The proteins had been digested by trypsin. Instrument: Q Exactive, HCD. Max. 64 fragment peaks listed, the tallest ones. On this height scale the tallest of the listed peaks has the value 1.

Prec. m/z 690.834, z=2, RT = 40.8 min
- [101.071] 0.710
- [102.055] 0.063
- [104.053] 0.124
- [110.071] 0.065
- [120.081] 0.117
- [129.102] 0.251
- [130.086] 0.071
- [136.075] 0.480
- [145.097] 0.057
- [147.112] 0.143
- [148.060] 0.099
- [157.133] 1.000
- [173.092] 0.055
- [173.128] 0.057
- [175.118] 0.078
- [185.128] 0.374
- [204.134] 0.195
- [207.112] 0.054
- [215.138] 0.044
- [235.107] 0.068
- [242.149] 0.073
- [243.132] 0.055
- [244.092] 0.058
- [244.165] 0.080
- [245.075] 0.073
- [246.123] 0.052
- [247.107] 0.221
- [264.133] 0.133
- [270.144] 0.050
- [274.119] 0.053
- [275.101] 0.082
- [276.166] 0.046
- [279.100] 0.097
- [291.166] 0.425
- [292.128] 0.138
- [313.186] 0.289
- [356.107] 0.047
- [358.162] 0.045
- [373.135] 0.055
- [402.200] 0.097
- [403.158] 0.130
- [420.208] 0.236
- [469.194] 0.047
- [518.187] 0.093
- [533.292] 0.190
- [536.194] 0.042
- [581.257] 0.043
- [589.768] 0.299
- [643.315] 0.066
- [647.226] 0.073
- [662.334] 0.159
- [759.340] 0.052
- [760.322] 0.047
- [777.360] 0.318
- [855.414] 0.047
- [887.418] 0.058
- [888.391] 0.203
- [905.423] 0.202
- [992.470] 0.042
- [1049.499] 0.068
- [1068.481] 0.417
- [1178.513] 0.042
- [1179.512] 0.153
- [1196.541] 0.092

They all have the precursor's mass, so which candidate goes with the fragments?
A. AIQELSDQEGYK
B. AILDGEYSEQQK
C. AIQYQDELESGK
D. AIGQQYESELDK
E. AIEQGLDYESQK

Option C. Ion matches (b and y): 5 for A, 3 for B, 12 for C, 4 for D and 3 for E.

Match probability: 99%
Ion assignments: 157.133 is a2, 101.071 is imm(Q), 136.075 is imm(Y), 291.166 is y3, 1068.481 is y9, 185.128 is b2, 777.360 is y7, 589.768 is y10-H2O++, 313.186 is b3, 129.102 is y1-H2O, 420.208 is y4, 888.391 is y8-NH3, 905.423 is y8, 204.134 is y2, 533.292 is y5, 662.334 is y6, 1179.512 is y10-NH3, 147.112 is y1, 292.128 is internal QY, 264.133 is internal QY-CO, 402.200 is y4-H2O, 1196.541 is y10, 245.075 is internal DE, 242.149 is internal IQ, 130.086 is y1-NH3, 102.055 is imm(E), 244.092 is internal QD, 243.132 is internal EL, 373.135 is internal QDE, 358.162 is internal DEL, 215.138 is internal EL-CO, 536.194 is internal YQDE